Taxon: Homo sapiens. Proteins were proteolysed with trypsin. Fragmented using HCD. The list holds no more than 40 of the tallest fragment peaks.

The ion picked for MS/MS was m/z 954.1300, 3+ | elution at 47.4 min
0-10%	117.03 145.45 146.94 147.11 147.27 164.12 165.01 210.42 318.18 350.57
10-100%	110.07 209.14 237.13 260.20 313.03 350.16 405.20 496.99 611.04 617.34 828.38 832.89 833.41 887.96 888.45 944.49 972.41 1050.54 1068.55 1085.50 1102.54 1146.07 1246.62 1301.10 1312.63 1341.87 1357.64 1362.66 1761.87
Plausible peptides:
1) HVMSDSSLDLPTVSGQHPPAADIEDLK via the M+1 peak, probability 60%
2) HVMSDSSLDLPTVSGQ[Deamidated]HPPAADIEDLK, probability 30%
Protein: Synergin gamma (SYNRG, Q9UMZ2)
Protein positions: 849-875
Fragment annotation, assuming the first:
y1: 147.11
y2: 260.20
y5: 617.34
y10: 1068.55
y17²⁺: 887.96
y18²⁺: 944.49
y24²⁺: 1246.62
b2: 237.13
b9: 972.41
b10: 1085.50
y10-H2O: 1050.54
b3-H2O: 350.16
a2: 209.14
imm. H: 110.07